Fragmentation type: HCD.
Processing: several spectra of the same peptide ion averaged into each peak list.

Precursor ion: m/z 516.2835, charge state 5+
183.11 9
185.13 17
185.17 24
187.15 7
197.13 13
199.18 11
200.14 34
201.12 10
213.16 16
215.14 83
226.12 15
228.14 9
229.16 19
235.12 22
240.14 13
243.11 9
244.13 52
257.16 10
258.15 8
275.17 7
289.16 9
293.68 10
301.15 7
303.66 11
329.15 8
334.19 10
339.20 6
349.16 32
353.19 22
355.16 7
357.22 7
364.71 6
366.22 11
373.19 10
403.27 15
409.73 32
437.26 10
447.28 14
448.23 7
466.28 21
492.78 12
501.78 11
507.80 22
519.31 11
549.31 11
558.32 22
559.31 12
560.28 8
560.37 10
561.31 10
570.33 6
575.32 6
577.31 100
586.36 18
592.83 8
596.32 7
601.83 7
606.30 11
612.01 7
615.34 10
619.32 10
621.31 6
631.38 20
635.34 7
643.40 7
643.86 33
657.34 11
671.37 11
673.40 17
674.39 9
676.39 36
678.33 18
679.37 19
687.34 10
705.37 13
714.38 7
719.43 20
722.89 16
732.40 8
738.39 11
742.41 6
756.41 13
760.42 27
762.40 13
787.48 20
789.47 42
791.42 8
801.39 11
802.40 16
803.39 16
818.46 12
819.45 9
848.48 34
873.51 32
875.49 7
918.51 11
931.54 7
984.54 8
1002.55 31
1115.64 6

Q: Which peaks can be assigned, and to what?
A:
183.11 → b2-NH3
200.14 → b2
226.12 → b5-H2O^2
240.14 → b3-NH3
243.11 → int AGN
257.16 → b3
258.15 → y2-NH3
275.17 → y2
301.15 → int KGD
303.66 → b6^2
334.19 → int PHV
353.19 → b7^2
355.16 → b4-NH3
357.22 → int LDK
403.27 → y3
409.73 → b8^2
437.26 → y7^2
447.28 → int PHVL
466.28 → b9^2
492.78 → y8-H2O^2
501.78 → y8^2
507.80 → b10-H2O^2
549.31 → y9-H2O^2
558.32 → y9^2
560.37 → int PHVLL
601.83 → b12-H2O^2
606.30 → b6
615.34 → y10^2
631.38 → y5
635.34 → y11-NH3^2
643.86 → y11^2
679.37 → y12^2
705.37 → b7
714.38 → y13-NH3^2
722.89 → y13^2
742.41 → y6-H2O
760.42 → y6
818.46 → b8
819.45 → b8 iso1
873.51 → y7
931.54 → b9
984.54 → y8-H2O
1002.55 → y8
1115.64 → y9

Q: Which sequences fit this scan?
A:
#1 AKGDPHVLLTTSAGNIELELDKQK [0.99]

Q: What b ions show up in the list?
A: b2, b3, b6, b7, b8 and b9.

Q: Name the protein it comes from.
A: Peptidyl-prolyl cis-trans isomerase A (ppiA, P0AFL3), residues 25 to 48.

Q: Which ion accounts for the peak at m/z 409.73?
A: m/z 409.73, ion b8^2, the first 8 residues (AKGDPHVL), charge 2+.

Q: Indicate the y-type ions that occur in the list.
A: y2, y3, y5, y6, y7, y8, y9, y10, y11, y12 and y13.